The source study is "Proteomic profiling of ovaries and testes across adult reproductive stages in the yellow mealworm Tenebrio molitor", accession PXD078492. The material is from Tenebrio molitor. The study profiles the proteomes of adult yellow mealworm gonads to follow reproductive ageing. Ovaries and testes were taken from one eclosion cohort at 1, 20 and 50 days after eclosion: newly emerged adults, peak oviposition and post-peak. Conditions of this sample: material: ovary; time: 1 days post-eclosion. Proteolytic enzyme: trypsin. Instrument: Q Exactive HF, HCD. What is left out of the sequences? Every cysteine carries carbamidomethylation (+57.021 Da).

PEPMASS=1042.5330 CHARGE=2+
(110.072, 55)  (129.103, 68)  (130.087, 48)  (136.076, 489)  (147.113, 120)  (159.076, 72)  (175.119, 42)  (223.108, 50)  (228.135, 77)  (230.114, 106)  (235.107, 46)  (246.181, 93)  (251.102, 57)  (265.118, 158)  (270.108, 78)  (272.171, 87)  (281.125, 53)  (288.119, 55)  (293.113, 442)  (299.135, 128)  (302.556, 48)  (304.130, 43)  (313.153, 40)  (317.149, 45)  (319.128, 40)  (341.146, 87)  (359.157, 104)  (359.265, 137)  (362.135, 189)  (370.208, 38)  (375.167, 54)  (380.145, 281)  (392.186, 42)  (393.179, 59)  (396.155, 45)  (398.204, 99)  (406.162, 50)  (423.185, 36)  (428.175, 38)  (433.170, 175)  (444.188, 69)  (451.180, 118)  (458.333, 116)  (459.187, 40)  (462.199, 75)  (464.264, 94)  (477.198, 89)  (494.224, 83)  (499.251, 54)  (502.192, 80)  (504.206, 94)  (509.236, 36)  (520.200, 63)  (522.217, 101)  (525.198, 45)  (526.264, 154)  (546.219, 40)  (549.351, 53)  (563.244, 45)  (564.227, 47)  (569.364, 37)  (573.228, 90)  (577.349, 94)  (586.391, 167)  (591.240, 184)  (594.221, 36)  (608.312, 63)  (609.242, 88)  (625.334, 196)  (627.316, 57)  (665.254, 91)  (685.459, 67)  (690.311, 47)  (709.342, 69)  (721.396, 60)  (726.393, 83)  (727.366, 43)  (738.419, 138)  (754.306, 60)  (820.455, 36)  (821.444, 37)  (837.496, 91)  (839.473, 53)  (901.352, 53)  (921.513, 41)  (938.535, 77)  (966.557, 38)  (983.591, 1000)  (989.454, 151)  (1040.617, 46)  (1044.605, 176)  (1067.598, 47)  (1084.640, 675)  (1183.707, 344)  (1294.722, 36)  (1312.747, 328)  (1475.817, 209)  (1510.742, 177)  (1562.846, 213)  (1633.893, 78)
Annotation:
y1-H2O 129.103
y1-NH3 130.087
Y immonium 136.076
y1 147.113
internal-SA 159.076
internal-SY-CO 223.108
internal-VQ 228.135
internal-SAA 230.114
y2 246.181
internal-SY 251.102
a2 265.118
internal-ESA-H2O 270.108
internal-PSN-H2O 281.125
internal-ESA 288.119
b2 293.113
internal-PSN 299.135
internal-ESAA 359.157
y3 359.265
b3-H2O 362.135
b3 380.145
internal-AASY 393.179
internal-PSNV 398.204
a4 423.185
b4-H2O 433.170
b4 451.180
y4 458.333
a5 494.224
b5-H2O 504.206
b5 522.217
internal-PSNVQ 526.264
y5-NH3 569.364
y5 586.391
b6-H2O 591.240
b6 609.242
internal-PSNVQV 625.334
y6 685.459
y13^2 738.419
b7-H2O 754.306
b8 901.352
y9-NH3 966.557
y9 983.591
y10-NH3 1067.598
y10 1084.640
y11 1183.707
y12-H2O 1294.722
y12 1312.747
y13 1475.817
y14 1562.846
y15 1633.893
Best candidate: YESAASYEVTPSNVQVLVK, 0.99
Mods: none | Molecular formula: C93H146N22O32 | Monoisotopic mass: 2083.0474 Da | Intensity explained: 71% | Cleavages seen: 15 of 18 | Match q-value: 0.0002 | Neutral mass: 2083.051 Da